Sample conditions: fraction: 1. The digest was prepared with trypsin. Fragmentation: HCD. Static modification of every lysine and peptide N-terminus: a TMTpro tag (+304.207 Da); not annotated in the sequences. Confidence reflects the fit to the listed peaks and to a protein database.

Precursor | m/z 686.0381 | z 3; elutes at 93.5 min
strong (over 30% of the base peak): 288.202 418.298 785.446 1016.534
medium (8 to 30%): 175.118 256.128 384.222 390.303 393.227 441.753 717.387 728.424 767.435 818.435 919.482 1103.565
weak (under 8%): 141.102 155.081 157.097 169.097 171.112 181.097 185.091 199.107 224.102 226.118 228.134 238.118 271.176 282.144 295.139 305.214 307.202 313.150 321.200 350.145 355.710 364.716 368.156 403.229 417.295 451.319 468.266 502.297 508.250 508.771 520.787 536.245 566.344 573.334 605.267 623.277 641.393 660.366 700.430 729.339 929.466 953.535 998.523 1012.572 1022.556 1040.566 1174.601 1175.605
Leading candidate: LPS(-h2o)GSGPASPTTGSAVDIR (80%) / LPSGS(-h2o)GPASPTTGSAVDIR (5%)
Same sequence; the site is what is uncertain.
Interpreted peaks under the best match: 141.10 [int PA-28], 155.08 [int GP], 157.10 [int SP-28], 169.10 [int PA], 171.11 [int AV], 175.12 [y1], 181.10 [int PT-18], 185.09 [int SP], 199.11 [int PT], 224.10 [int PS(-h2o)G], 226.12 [int GPA], 238.12 [int PAS-18], 256.13 [int PAS], 271.18 [y2-17], 288.20 [y2], 305.21 [intact tag], 313.15 [int SGPA], 368.16 [int PS(-h2o)GSG], 390.30 [a1], 403.23 [y3], 418.30 [b1], 502.30 [y4], 508.77 [y10(2+)], 573.33 [y5], 641.39 [b4], 660.37 [y6], 700.43 [a5], 717.39 [y7], 728.42 [b5], 767.44 [b6-18], 785.45 [b6], 818.44 [y8], 919.48 [y9], 953.54 [b8], 998.52 [y10-18], 1012.57 [a9], 1016.53 [y10], 1022.56 [b9-18], 1040.57 [b9], 1103.57 [y11], 1174.60 [y12], 1175.61 [y12 13C]